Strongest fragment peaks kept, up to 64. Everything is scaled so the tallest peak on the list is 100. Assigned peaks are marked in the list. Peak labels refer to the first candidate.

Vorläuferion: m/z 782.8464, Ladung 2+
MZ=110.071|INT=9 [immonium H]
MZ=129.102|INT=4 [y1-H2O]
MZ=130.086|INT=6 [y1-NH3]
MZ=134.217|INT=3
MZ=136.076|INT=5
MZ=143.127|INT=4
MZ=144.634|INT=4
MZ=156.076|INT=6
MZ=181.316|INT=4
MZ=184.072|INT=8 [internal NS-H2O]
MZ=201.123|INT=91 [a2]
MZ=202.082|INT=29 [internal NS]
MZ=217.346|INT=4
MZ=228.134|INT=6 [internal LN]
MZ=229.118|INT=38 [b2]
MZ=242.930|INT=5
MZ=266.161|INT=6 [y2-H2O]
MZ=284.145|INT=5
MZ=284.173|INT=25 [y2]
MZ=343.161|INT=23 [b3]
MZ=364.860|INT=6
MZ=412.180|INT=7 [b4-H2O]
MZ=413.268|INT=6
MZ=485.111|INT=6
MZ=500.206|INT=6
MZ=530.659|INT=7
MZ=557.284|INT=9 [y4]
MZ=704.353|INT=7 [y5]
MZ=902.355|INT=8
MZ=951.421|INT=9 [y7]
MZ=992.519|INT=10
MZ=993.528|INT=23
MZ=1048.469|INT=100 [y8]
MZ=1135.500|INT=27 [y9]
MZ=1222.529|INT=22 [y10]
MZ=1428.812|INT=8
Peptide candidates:
1. DLNSSPSC[Carbamidomethyl]FSWHK (prob. 99%)
PTMs: carbamidomethylation on C8
Share of listed intensity explained: 78%
Bonds covered: 8 of 12
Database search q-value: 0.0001
Species: Helicobacter pylori

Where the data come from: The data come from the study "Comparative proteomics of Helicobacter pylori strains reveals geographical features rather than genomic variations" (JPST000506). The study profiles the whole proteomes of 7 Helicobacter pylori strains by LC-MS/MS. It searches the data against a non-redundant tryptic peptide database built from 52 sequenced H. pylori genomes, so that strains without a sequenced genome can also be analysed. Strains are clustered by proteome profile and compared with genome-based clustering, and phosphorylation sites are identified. Enzymatic digestion was performed using trypsin.